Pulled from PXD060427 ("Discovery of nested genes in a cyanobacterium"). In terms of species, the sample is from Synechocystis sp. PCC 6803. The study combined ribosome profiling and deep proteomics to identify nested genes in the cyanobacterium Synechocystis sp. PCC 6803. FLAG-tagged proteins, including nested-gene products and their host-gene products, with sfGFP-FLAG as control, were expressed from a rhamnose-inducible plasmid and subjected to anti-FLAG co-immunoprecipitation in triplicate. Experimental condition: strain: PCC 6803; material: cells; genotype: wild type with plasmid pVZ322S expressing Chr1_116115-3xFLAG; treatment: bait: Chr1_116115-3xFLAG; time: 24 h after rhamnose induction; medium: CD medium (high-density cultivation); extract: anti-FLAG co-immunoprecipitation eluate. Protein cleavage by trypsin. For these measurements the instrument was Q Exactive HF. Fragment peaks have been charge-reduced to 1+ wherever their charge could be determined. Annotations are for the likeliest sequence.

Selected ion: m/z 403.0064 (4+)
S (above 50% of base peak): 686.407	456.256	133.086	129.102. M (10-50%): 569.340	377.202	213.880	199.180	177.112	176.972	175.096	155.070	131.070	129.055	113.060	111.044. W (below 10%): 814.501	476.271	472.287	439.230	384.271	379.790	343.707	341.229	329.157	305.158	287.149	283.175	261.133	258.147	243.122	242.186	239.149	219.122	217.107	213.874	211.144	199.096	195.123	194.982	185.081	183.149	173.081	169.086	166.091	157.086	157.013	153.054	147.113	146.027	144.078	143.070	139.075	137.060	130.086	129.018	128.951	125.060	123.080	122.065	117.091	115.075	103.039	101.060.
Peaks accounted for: 147.113 is y1 | 377.202 is y3 | 476.271 is y4 | 686.407 is y6 | 343.707 is y6++ | 814.501 is y7 | 341.229 is b3 | 456.256 is b4 | 569.340 is b5 | 129.102 is y1-H2O | 130.086 is y1-NH3 | 258.147 is y2-H2O | 439.230 is b4-NH3
Proposed peptide: RLADLIIKPIVTEK, firm
Monoisotopic mass: 1607.9974 Da; Mass error: -0.6 ppm; Taxon: Synechocystis sp.; Residues the ladder does not order: R1-A3, P9-I10, T12-E13